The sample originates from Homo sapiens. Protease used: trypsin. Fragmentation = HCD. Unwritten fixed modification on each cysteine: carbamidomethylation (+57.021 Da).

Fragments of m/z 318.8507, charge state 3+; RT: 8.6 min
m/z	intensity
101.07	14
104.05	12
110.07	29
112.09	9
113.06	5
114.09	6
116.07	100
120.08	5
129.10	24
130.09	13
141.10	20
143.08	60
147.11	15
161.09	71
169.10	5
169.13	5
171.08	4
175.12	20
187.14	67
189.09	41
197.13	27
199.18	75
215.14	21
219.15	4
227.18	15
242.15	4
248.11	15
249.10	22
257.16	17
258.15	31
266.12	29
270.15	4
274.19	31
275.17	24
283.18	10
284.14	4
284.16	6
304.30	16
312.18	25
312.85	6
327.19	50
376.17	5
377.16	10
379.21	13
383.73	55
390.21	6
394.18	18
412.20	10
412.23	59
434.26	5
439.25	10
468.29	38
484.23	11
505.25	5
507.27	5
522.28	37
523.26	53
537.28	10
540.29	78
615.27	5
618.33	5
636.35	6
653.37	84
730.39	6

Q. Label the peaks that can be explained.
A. 147.11 y1 +K, 275.17 y2 +Q, 412.23 y3 +H, 540.29 y4 +Q, 653.37 y5 +I, 327.19 y5++, 383.73 y6++ +L, 434.26 y7++ +T, 189.09 b2 +ST, 129.10 y1-H2O, 130.09 y1-NH3, 257.16 y2-H2O, 258.15 y2-NH3, 522.28 y4-H2O, 523.26 y4-NH3, 636.35 y5-NH3, 171.08 b2-H2O, 284.16 b3-H2O, 161.09 a2, 312.85 precursor-H2O+++, 187.14 internal TL-CO, 197.13 internal TL-H2O, 199.18 internal LI-CO, 215.14 internal TL, 227.18 internal LI, 242.15 internal IQ, 266.12 internal QH, 379.21 internal IQH, 394.18 internal QHQ, 507.27 internal IQHQ, 101.07 immonium Q, 110.07 immonium H

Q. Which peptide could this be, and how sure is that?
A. STLIQHQK
Assignment confidence: fairly high
Other candidates: TSLIQHQK - very low

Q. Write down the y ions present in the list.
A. y1, y2, y3, y4, y5, y6 and y7.